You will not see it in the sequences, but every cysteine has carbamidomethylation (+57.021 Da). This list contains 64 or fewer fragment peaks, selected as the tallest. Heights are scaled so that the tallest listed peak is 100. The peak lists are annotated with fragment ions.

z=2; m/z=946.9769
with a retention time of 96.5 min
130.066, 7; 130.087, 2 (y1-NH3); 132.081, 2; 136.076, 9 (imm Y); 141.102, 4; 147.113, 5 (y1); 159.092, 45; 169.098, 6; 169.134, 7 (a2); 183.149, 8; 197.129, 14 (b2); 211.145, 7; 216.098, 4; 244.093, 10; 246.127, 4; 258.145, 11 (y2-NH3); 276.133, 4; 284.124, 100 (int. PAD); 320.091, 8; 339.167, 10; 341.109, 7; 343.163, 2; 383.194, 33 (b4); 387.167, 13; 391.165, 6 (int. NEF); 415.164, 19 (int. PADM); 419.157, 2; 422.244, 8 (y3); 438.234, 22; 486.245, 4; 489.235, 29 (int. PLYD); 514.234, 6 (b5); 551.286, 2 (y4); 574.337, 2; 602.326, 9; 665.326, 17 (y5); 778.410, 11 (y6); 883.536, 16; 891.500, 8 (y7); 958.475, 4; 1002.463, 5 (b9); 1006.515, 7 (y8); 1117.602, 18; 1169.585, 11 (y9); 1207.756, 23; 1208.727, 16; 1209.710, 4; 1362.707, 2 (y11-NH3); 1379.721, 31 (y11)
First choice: VPADMPLYDILNEFQK, 0.99
Mods: none
Matched intensity: 57%

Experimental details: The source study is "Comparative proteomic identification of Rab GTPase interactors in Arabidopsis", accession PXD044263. Biological source: Arabidopsis thaliana. Recorded for this sample: strain: Col-0; material: roots; treatment: naphthyl acetic acid; dose: 5 µM; time: 3 days after treatment (17 days growth); medium: 0.3x Murashige and Skoog, 1% sucrose, liquid; extract: anti-GFP co-immunoprecipitation of crosslinked microsomes. Protease used: trypsin. Instrument of acquisition: Q Exactive.